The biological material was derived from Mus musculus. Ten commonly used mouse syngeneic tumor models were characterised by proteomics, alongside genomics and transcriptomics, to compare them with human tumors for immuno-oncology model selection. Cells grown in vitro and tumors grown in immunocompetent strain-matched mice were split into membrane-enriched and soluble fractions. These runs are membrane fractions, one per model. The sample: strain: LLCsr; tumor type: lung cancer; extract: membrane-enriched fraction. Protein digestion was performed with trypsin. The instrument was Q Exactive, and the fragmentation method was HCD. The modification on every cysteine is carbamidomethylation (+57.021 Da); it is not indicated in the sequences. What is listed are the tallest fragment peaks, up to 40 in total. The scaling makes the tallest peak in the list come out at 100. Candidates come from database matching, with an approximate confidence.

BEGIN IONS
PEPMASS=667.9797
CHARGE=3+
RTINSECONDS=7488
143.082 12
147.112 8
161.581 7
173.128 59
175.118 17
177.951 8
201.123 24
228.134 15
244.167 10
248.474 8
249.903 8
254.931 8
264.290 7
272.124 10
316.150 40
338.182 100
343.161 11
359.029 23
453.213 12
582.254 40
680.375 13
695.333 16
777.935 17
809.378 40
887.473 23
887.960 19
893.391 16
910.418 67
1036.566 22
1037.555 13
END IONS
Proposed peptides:
- SLDLFNCEITNLEDYR | 0.99
Mods: only the fixed ones | Elemental formula: C86H132N22O31S | Precursor mass error: +1.2 ppm | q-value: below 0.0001 | Protein match: Acidic leucine-rich nuclear phosphoprotein 32 family member E (Anp32e, P97822) | Protein's organism: Mus musculus | Residues the ladder does not order: S1-L2, L4-I9
Fragment assignments:
a2 173.128
y1 175.118
b2 201.123
internal NL 228.134
b3 316.150
y2 338.182
y3 453.213
y4 582.254
y5 695.333
y6 809.378
y7-NH3 893.391
y7 910.418